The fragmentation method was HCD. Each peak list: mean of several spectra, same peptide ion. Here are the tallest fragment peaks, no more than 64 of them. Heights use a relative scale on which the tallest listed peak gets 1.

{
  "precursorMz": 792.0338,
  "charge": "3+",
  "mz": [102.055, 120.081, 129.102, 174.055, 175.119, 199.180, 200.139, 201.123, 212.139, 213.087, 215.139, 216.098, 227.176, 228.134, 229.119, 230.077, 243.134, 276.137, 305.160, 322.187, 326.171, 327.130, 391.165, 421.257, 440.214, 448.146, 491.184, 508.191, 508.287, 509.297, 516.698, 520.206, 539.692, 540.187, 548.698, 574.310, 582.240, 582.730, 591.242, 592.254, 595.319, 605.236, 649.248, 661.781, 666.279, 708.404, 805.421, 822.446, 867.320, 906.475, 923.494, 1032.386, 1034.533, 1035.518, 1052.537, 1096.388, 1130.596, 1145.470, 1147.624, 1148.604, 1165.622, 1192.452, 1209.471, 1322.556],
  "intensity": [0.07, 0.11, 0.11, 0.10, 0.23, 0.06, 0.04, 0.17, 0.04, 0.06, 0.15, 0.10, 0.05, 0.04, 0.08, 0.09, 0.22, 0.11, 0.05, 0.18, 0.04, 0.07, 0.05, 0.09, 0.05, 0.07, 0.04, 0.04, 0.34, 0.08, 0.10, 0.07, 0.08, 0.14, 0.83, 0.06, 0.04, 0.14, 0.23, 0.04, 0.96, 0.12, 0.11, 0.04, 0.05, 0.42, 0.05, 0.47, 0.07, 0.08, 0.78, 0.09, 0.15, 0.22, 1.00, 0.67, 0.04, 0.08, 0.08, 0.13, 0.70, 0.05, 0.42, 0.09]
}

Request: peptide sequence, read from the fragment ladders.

The precursor ion (m/z 792.0338, charge 3+) has a neutral mass of 2373.080 Da.

y ladder as read from the C-terminus, with water plus a proton (19.018) as the base:
y1 175.119: +156.101 = R
y2 322.187: +147.068 = F
y3 421.257: +99.070 = V
y4 508.287: +87.030 = S
y5 595.319: +87.032 = S
y6 708.404: +113.085 = L/I
y7 822.446: +114.042 = N
y8 923.494: +101.048 = T
y9 1052.537: +129.043 = E
y10 1165.622: +113.085 = L/I
The last y ion falls 1208.46 short of MH+, which corresponds to an open gap

b ladder, read from the N-terminal end, beginning with a proton (1.007):
b2 276.137: +275.130 = a gap that may be F + Q, or K + M(+15.99) (this step gives no order)
b3 391.165: +115.028 = D
b4 520.206: +129.041 = E
b5 649.248: +129.042 = E
b(n) 867.320: +218.072 = a gap that may be A + M(+15.99), or M + S (this step gives no order)
b(n) 1096.388: +229.068 = a gap that may be D + N (this step gives no order)
b(n) 1209.471: +113.083 = L/I
b(n) 1322.556: +113.085 = L/I

Sequence with mass gaps: <275.130>DEE<218.072><229.068>LLETNLSSVFR. Leu and Ile weigh the same, so both are written L.

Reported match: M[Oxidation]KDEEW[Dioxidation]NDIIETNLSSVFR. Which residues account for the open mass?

275.130: M[Oxidation]K, 275.130 by calculation
218.072: W[Dioxidation], 218.069 by calculation
229.068: ND, 229.070 by calculation
Its calculated mass is 2373.079 Da, and the precursor gives 2373.080.

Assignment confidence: very strong, 99%
Peaks accounted for: 175.119 [y1+ +R] | 322.187 [y2+ +F] | 421.257 [y3+ +V] | 508.287 [y4+ +S] | 595.319 [y5+ +S] | 708.404 [y6+ +L] | 822.446 [y7+ +N] | 923.494 [y8+ +T] | 1052.537 [y9+ +E] | 1165.622 [y10+ +I] | 276.137 [b2+ +M[Oxidation]K] | 391.165 [b3+ +D] | 520.206 [b4+ +E] | 649.248 [b5+ +E] | 867.320 [b6+ +W[Dioxidation]] | 491.184 [b7++ +N] | 1096.388 [b8+ +D] | 548.698 [b8++] | 1209.471 [b9+ +I] | 605.236 [b9++] | 1322.556 [b10+ +I] | 661.781 [b10++] | 305.160 [y2-NH3+] | 805.421 [y7-NH3+] | 906.475 [y8-NH3+] | 1034.533 [y9-H2O+] | 1035.518 [y9-NH3+] | 1148.604 [y10-NH3+] | 574.310 [y10-H2O++] | 212.139 [b2-CH4SO+] | 1032.386 [b8-CH4SO+] | 539.692 [b8-H2O++] | 540.187 [b8-NH3++] | 1145.470 [b9-CH4SO+] | 1192.452 [b9-NH3+] | 199.180 [int II-CO] | 200.139 [int NL-CO] | 201.123 [int LS] | 215.139 [int IE-CO] | 216.098 [int TN] | 227.176 [int II] | 228.134 [int NL] | 229.119 [int DI] | 230.077 [int ND] | 243.134 [int IE] | 448.146 [int W[Dioxidation]ND] | 102.055 [imm. E] | 120.081 [imm. F] | 509.297 [y4+ isotope]